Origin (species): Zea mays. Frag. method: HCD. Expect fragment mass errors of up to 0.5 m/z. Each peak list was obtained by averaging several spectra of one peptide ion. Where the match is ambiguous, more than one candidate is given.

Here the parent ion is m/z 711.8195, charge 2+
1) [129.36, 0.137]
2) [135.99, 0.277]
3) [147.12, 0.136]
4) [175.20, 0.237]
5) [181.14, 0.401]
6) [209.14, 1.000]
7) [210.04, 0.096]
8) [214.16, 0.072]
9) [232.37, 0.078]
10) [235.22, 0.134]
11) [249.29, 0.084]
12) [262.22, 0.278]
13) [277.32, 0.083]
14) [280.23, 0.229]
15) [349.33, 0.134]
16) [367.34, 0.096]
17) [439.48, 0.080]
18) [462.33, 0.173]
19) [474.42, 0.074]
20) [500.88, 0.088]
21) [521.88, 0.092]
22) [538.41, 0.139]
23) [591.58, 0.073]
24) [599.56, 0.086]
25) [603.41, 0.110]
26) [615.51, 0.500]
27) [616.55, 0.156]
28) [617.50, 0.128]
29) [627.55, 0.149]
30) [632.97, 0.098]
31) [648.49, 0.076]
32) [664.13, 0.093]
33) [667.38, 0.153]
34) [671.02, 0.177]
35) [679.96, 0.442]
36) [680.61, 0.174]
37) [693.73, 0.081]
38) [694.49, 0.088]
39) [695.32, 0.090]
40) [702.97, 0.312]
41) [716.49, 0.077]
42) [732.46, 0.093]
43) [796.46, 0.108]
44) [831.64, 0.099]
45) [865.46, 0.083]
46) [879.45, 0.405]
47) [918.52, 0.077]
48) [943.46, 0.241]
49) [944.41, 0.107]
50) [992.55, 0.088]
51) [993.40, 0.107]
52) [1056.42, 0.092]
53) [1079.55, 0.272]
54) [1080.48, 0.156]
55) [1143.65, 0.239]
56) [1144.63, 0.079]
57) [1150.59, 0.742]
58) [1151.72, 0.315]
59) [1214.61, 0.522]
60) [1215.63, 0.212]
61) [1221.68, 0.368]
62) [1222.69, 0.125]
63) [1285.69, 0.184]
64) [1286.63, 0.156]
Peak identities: 175.20 = y(1), 181.14 = a(2), 209.14 = b(2), 262.22 = b(3)-H2O, 280.23 = b(3), 349.33 = b(4)-H2O, 367.34 = b(4), 462.33 = b(5)-H2O, 538.41 = y(4), 627.55 = b(6), 667.38 = y(5), 702.97 = precursor-H2O 2+, 796.46 = y(6), 943.46 = y(7), 944.41 = y(7) isotope, 1056.42 = y(8), 1143.65 = y(9), 1144.63 = y(9) isotope, 1214.61 = y(10), 1215.63 = y(10) isotope, 1285.69 = y(11), 1286.63 = y(11) isotope
Possible sequences:
#1 HAASLFEESM[Oxidation]ER | firm, 99%
Chemical formula: C59H91N17O22S | Explained intensity: 43% | Cleavages seen: 9 of 11